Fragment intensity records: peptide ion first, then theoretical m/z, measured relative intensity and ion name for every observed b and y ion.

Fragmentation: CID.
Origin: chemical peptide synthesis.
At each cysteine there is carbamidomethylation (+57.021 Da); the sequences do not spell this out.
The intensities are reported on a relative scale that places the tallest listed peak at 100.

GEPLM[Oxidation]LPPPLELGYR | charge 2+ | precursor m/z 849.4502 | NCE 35
(1041.573;100) [y9]
(756.418;80) [y13++]
(657.328;51) [b6]
(1154.657;13) [y10]
(820.939;6) [y14++]
(944.520;5) [y8]
(544.244;5) [b5]
(754.380;4) [b7]
(1301.692;4) [y11]
(508.288;2) [y4]
(1303.697;2) [b12]
(637.330;1) [y5]
(1190.613;1) [b11]
(521.290;1) [y9++]
(1061.570;1) [b10]
(395.204;1) [y3]
(651.350;1) [y11++]
(397.208;1) [b4]
(1523.781;1) [b14]
(1414.776;1) [y12]
(338.182;1) [y2]
(1360.718;1) [b13]
(284.124;1) [b3]
(750.414;1) [y6]
(707.892;1) [y12++]
(1511.829;1) [y13]
(424.237;1) [y7++]

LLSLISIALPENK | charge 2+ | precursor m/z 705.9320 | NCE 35
(487.251;100) [y4]
(600.335;35) [y5]
(924.613;30) [b9]
(871.488;26) [y8]
(671.372;26) [y6]
(811.529;17) [b8]
(784.456;8) [y7]
(540.376;8) [b5]
(984.572;8) [y9]
(1184.688;7) [y11]
(427.292;4) [b4]
(627.408;4) [b6]
(261.156;4) [y2]
(740.492;3) [b7]
(314.207;2) [b3]
(227.175;2) [b2]
(1097.656;1) [y10]
(1264.751;1) [b12]
(549.332;1) [y10++]
(1150.708;1) [b11]
(390.198;1) [y3]
(1021.666;1) [b10]
(649.390;1) [y12++]
(436.248;1) [y8++]
(1297.773;1) [y12]
(392.732;1) [y7++]
(492.790;1) [y9++]

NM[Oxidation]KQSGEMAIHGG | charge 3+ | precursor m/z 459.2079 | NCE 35
(557.769;100) [y11++]
(585.281;74) [y6]
(383.204;34) [y4]
(396.171;34) [b7++]
(270.120;30) [y3]
(631.287;28) [y12++]
(293.144;25) [y6++]
(262.086;17) [b2]
(497.210;12) [b9++]
(390.181;11) [b3]
(714.324;11) [y7]
(429.692;10) [y9++]
(791.335;9) [b7]
(454.241;9) [y5]
(518.239;8) [b4]
(622.282;8) [b11++]
(493.722;8) [y10++]
(386.176;7) [y8++]
(357.666;7) [y7++]
(605.271;7) [b5]
(771.345;6) [y8]
(227.624;5) [y5++]
(331.650;5) [b6++]
(303.139;4) [b5++]
(662.293;4) [b6]
(553.752;3) [b10++]
(858.377;2) [y9]
(986.436;1) [y10]
(133.061;1) [y2]
(922.376;1) [b8]
(1106.497;1) [b10]
(993.413;1) [b9]
(192.106;1) [y4++]

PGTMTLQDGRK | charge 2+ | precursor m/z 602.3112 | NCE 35
(360.235;100) [y3]
(844.387;71) [b8]
(817.453;63) [y7]
(475.262;61) [y4]
(529.258;58) [b10++]
(553.785;56) [y10++]
(525.274;48) [y9++]
(716.405;43) [y6]
(256.129;28) [b3]
(1057.510;21) [b10]
(948.493;21) [y8]
(387.170;18) [b4]
(488.217;12) [b5]
(729.360;9) [b7]
(1106.562;9) [y10]
(1049.541;8) [y9]
(409.230;7) [y7++]
(303.214;6) [y2]
(358.706;4) [y6++]
(901.408;2) [b9]
(302.164;1) [y5++]

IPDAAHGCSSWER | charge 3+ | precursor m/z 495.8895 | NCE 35
(686.789;100) [y12++]
(638.262;28) [y11++]
(580.749;6) [y10++]
(664.305;2) [y5]
(881.357;2) [y7]
(211.144;2) [b2]
(545.230;1) [y9++]
(441.182;1) [y7++]
(577.273;1) [y4]
(411.682;1) [b8++]
(605.304;1) [b6]
(303.156;1) [b6++]
(509.712;1) [y8++]
(490.241;1) [y3]
(656.275;1) [b12++]
(175.119;1) [y1]
(326.171;1) [b3]
(304.162;1) [y2]
(662.326;1) [b7]
(455.198;1) [b9++]
(468.245;1) [b5]
(824.336;1) [y6]
(412.671;1) [y6++]
(591.753;1) [b11++]
(397.208;1) [b4]
(822.356;1) [b8]
(331.666;1) [b7++]
(1018.416;1) [y8]
(1160.490;1) [y10]
(289.140;1) [y4++]
(909.388;1) [b9]
(996.420;1) [b10]

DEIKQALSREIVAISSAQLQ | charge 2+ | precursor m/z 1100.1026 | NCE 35
(1566.885;100) [b14]
(1382.764;66) [b12]
(970.526;38) [b18++]
(1027.068;33) [b19++]
(1283.695;32) [b11]
(1453.801;30) [b13]
(633.320;18) [y6]
(817.441;13) [y8]
(1041.569;11) [b9]
(1653.917;9) [b15]
(783.946;9) [b14++]
(1042.589;9) [y19++]
(1811.986;8) [b17]
(1401.770;8) [y13]
(1170.611;7) [b10]
(921.526;7) [y17++]
(727.404;7) [b13++]
(746.404;7) [y7]
(916.510;7) [y9]
(978.068;6) [y18++]
(906.497;5) [b17++]
(827.462;5) [b15++]
(1585.891;4) [y15]
(885.468;4) [b8]
(1514.854;3) [y14]
(1740.949;3) [b16]
(798.436;3) [b7]
(1314.738;3) [y12]
(1713.949;3) [y16]
(546.288;3) [y5]
(459.256;3) [y4]
(1029.594;3) [y10]
(691.886;2) [b12++]
(685.352;2) [b6]
(857.478;2) [y16++]
(388.219;2) [y3]
(614.314;2) [b5]
(585.809;1) [b10++]
(642.351;1) [b11++]
(486.256;1) [b4]
(1940.045;1) [b18]
(870.978;1) [b16++]
(793.449;1) [y15++]
(1158.636;1) [y11]
(358.161;1) [b3]
(701.388;1) [y13++]
(1842.044;1) [y17]
(1955.128;1) [y18]

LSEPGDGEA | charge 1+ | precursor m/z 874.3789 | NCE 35
(545.220;100) [y6]
(785.331;20) [b8]
(674.263;7) [y7]
(656.289;4) [b7]
(599.267;4) [b6]
(448.167;3) [y5]
(484.240;2) [b5]
(391.146;2) [y4]
(761.295;1) [y8]
(427.219;1) [b4]
(330.166;1) [b3]
(276.119;1) [y3]

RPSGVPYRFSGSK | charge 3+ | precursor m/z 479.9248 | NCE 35
(646.331;100) [b12++]
(602.815;30) [b11++]
(641.333;25) [y12++]
(497.283;23) [b5]
(471.246;22) [y8++]
(398.215;14) [b4]
(457.254;11) [b8++]
(941.484;8) [y8]
(594.336;6) [b6]
(147.113;4) [y1]
(525.267;4) [y5]
(574.304;4) [b10++]
(681.368;3) [y6]
(592.807;3) [y11++]
(341.188;3) [y6++]
(341.193;3) [b3]
(234.145;2) [y2]
(422.719;2) [y7++]
(378.198;1) [y4]
(254.161;1) [b2]
(291.166;1) [y3]
(844.431;1) [y7]
(757.399;1) [b7]
(530.788;1) [b9++]
(379.203;1) [b7++]
(549.291;1) [y10++]
(297.672;1) [b6++]
(249.145;1) [b5++]
(1184.606;1) [y11]
(1097.574;1) [y10]
(171.100;1) [b3++]
(263.137;1) [y5++]
(520.780;1) [y9++]
(1281.659;1) [y12]
(1204.622;1) [b11]
(189.603;1) [y4++]
(1147.601;1) [b10]
(1040.552;1) [y9]
(913.500;1) [b8]

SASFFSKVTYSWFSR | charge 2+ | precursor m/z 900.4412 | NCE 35
(946.442;100) [y7]
(1045.510;94) [y8]
(1260.637;53) [y10]
(854.441;38) [b8]
(845.394;33) [y6]
(682.331;30) [y5]
(1173.605;30) [y9]
(1407.706;18) [y11]
(821.407;17) [y13++]
(777.891;15) [y12++]
(595.299;13) [y4]
(856.925;11) [y14++]
(704.356;10) [y11++]
(769.869;9) [b13++]
(755.372;9) [b7]
(955.488;9) [b9]
(1118.552;7) [b10]
(409.219;6) [y3]
(540.245;5) [b5]
(627.277;5) [b6]
(630.822;5) [y10++]
(813.385;4) [b14++]
(696.335;3) [b12++]
(1205.584;3) [b11]
(1625.763;3) [b14]
(523.259;2) [y8++]
(587.306;2) [y9++]
(1391.663;2) [b12]
(393.177;2) [b4]
(1538.731;2) [b13]
(1554.774;2) [y12]
(262.151;1) [y2]
(478.248;1) [b9++]
(1641.806;1) [y13]
(603.295;1) [b11++]
(473.725;1) [y7++]
(1712.843;1) [y14]

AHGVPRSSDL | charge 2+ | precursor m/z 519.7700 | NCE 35
(830.437;100) [y8]
(674.347;68) [y6]
(209.103;47) [b2]
(454.223;41) [b9++]
(484.251;39) [y9++]
(365.193;33) [b4]
(266.125;19) [b3]
(773.415;9) [y7]
(462.246;8) [b5]
(396.709;2) [b8++]
(421.193;2) [y4]
(415.722;2) [y8++]
(577.294;2) [y5]
(618.347;1) [b6]
(247.129;1) [y2]
(907.438;1) [b9]
(334.161;1) [y3]
(705.379;1) [b7]
(387.211;1) [y7++]
(309.677;1) [b6++]
(792.411;1) [b8]
(967.496;1) [y9]
(353.193;1) [b7++]

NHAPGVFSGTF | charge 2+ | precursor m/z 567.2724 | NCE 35
(558.256;100) [y5]
(484.733;51) [b10++]
(723.357;19) [b7]
(576.289;18) [b6]
(968.458;10) [b10]
(811.398;9) [y8]
(323.146;8) [b3]
(810.389;8) [b8]
(411.187;7) [y4]
(867.411;6) [b9]
(267.134;5) [y2]
(324.155;3) [y3]
(252.109;2) [b2]
(434.209;2) [b9++]
(166.086;2) [y1]
(477.220;2) [b5]
(405.698;1) [b8++]
(510.251;1) [y10++]
(882.436;1) [y9]
(420.199;1) [b4]
(657.324;1) [y6]
(714.346;1) [y7]
(362.182;1) [b7++]
(1019.495;1) [y10]